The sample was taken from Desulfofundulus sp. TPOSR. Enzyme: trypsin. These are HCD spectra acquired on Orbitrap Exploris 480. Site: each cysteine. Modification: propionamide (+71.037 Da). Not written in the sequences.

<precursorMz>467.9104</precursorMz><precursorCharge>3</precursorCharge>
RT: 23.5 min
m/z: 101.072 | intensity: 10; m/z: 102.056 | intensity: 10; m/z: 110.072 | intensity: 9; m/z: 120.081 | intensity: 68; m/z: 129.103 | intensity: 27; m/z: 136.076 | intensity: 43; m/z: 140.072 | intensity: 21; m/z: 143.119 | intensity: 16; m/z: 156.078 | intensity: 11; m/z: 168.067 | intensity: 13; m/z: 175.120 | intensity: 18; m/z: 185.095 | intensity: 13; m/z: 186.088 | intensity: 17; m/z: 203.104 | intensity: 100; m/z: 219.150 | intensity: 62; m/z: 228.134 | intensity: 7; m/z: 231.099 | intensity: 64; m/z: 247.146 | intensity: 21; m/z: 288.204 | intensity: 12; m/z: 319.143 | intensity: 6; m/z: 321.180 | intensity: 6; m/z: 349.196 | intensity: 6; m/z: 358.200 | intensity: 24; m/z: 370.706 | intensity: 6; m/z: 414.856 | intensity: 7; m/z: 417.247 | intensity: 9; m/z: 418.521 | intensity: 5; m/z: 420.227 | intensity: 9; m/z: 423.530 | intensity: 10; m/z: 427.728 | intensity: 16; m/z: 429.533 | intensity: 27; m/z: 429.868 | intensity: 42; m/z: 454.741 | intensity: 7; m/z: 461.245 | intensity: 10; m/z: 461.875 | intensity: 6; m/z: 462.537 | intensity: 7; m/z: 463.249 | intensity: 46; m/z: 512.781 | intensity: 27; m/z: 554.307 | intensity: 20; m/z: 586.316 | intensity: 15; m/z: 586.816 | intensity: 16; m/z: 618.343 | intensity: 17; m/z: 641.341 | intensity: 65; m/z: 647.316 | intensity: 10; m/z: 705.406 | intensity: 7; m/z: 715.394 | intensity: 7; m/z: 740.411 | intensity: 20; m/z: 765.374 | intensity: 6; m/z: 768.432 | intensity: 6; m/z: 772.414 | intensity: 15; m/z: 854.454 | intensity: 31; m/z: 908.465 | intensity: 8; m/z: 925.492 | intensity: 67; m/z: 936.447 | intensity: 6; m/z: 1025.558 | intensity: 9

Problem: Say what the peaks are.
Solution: y1 +R (175.120), y2 +L (288.204), y3 +E (417.247), y4 +H (554.307), y5 +S (641.341), y6 +V (740.411), y6(2+) (370.706), y7 +N (854.454), y7(2+) (427.728), y8 +A (925.492), y8(2+) (463.249), y9(2+) +V (512.781), y10(2+) +F (586.316), b2 +TE (231.099), y8-NH3 (908.465), y8-NH3(2+) (454.741), a2 (203.104), AN internal (186.088), FV-CO internal (219.150), FV internal (247.146), Imm-E (102.056), Imm-H (110.072), Imm-F (120.081), y10(2+)+i (586.816)

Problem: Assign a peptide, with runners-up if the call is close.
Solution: TEFVANVSHELR (prob. 0.99)

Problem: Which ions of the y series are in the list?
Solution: y1, y2, y3, y4, y5, y6, y7, y8, y9 and y10.

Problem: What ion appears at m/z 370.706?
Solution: The signal at m/z 370.706 corresponds to y6(2+), namely the last 6 residues (VSHELR), charge 2+.